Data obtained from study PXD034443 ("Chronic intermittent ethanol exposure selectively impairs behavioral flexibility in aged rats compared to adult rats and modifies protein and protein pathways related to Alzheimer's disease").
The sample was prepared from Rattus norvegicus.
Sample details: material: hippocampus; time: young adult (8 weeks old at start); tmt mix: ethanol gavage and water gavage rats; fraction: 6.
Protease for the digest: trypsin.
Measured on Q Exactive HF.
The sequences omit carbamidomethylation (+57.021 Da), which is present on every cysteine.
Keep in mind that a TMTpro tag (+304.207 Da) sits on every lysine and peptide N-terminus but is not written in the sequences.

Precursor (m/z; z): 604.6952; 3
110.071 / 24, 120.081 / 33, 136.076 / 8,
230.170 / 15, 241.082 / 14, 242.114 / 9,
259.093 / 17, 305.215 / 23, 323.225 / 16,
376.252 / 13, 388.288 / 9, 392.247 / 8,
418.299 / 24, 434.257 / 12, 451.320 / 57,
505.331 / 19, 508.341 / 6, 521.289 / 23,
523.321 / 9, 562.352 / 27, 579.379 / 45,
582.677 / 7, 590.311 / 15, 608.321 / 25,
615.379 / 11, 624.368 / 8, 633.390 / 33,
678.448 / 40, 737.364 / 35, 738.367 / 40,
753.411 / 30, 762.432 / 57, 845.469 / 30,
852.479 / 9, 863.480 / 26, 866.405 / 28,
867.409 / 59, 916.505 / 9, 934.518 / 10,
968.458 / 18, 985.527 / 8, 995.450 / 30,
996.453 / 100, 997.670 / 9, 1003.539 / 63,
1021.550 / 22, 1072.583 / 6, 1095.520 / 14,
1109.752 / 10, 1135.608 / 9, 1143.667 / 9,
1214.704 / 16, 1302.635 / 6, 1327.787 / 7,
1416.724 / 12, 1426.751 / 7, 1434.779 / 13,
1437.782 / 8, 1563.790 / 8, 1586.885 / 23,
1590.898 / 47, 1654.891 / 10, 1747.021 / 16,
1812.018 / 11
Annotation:
  451.320 y1
  579.379 y2
  678.448 y3
  418.299 b1
  505.331 b2
  633.390 b3
  762.432 b4
  863.480 b5
  934.518 b6
  1021.550 b7
  562.352 y2-NH3
  615.379 b3-H2O
  845.469 b5-H2O
  916.505 b6-H2O
  1003.539 b7-H2O
  305.215 cleaved tag
What it could be: {"LSQETASIVQK": "99%"}
Monoisotopic mass: 1811.0650 Da; Bond coverage: 10 of 10; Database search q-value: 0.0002; Protein match: Microtubule-actin crosslinking factor 1 (Macf1, M9MMM9); Position in protein: 3082-3092; Measured neutral mass: 1811.064 Da; Order not fixed by the main ion series: none